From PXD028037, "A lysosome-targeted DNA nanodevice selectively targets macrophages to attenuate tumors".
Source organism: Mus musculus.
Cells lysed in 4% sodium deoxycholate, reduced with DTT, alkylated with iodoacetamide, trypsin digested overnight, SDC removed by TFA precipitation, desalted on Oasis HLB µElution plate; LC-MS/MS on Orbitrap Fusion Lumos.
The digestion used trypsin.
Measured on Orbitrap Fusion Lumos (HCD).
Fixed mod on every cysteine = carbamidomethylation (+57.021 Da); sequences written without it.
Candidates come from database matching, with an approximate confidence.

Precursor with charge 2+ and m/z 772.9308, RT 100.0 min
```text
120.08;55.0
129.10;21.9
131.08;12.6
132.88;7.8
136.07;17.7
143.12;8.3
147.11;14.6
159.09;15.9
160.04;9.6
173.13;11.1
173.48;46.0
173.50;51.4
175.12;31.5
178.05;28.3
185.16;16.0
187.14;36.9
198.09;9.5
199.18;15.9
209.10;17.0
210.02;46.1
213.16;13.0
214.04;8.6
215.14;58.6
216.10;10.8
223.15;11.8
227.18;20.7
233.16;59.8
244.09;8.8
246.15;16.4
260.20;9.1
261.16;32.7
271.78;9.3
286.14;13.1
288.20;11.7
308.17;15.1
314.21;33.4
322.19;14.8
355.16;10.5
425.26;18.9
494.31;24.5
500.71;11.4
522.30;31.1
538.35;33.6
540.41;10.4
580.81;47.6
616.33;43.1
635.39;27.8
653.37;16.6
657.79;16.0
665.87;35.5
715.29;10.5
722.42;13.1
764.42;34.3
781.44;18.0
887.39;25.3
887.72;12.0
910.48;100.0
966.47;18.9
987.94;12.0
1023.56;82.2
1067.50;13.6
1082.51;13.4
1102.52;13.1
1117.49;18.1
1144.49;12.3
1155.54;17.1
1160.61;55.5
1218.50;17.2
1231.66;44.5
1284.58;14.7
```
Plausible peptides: {"TLVAHIEQDIHLR": 0.99}
Chemical formula: C68H113N21O20
Monoisotopic mass: 1543.8471 Da
Mass error: -0.0 ppm
Cleavages seen: 12 of 12
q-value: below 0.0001
Species: Mus musculus
Peaks accounted for: 175.12 y_1; 288.20 y_2; 425.26 y_3; 538.35 y_4; 653.37 y_5; 781.44 y_6; 910.48 y_7; 1023.56 y_8; 1160.61 y_9; 580.81 y_9^2; 1231.66 y_10; 616.33 y_10^2; 665.87 y_11^2; 722.42 y_12^2; 215.14 b_2; 314.21 b_3; 522.30 b_5; 635.39 b_6; 764.42 b_7; 187.14 a_2; 185.16 LV-CO internal; 209.10 AH internal; 213.16 LV internal; 216.10 QD-CO internal; 244.09 QD internal; 308.17 VAH internal; 322.19 AHI internal